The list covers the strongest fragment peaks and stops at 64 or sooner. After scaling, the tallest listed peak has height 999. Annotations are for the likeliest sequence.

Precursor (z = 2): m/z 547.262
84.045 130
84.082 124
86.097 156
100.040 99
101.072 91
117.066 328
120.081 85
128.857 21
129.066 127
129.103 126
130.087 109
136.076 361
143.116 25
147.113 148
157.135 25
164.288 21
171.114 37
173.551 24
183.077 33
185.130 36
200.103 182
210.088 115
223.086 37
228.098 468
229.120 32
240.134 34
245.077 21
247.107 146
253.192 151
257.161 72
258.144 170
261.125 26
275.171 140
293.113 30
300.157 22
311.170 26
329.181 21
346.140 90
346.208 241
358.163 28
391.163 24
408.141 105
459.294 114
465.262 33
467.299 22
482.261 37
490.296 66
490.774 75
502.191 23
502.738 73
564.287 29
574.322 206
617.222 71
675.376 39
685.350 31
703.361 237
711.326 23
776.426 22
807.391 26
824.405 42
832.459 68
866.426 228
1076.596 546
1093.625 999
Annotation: 147.113 is y1+ +K, 275.171 is y2+ +Q, 346.208 is y3+ +A, 459.294 is y4+ +I, 574.322 is y5+ +D, 703.361 is y6+ +E, 866.426 is y7+ +Y, 100.040 is b1+ +(fo)-A, 228.098 is b2+ +Q, 391.163 is b3+ +Y, 129.103 is y1-H2O+, 130.087 is y1-NH3+, 257.161 is y2-H2O+, 258.144 is y2-NH3+, 329.181 is y3-NH3+, 685.350 is y6-H2O+, 210.088 is b2-H2O+, 502.191 is b4-H2O+, 617.222 is b5-H2O+, 200.103 is a2+, 157.135 is int IA-CO, 185.130 is int IA, 229.120 is int DI, 245.077 is int ED, 293.113 is int YE, 300.157 is int DIA, 358.163 is int EDI, 408.141 is int YED, 84.045 is immonium E-H2O, 84.082 is immonium K-NH3, 86.097 is immonium L/I, 101.072 is immonium Q, 136.076 is immonium Y
Sequence: (fo)-AQYEDIAQK (probable)
Mods: formylation on the N-terminus
Chemical formula: C47H72N12O18
Calculated monoisotopic mass: 1092.5088 Da
Bond coverage: 8 of 8
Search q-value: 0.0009
Organism: Homo sapiens
Precursor neutral mass: 1092.509 Da
Residues whose order the peaks leave open: none

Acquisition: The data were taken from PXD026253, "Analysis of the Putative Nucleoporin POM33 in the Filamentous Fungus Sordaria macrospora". Source organism: Sordaria macrospora. Sample details: material: mycelium; medium: biomalt maize medium (BMM), liquid; time: 3 days growth; extract: anti-TagRFP-T pulldown, in-gel tryptic digest. Enzyme used for proteolysis: trypsin. The data come from Q Exactive HF. Where isotope peaks gave a fragment's charge, it was converted to its singly charged m/z.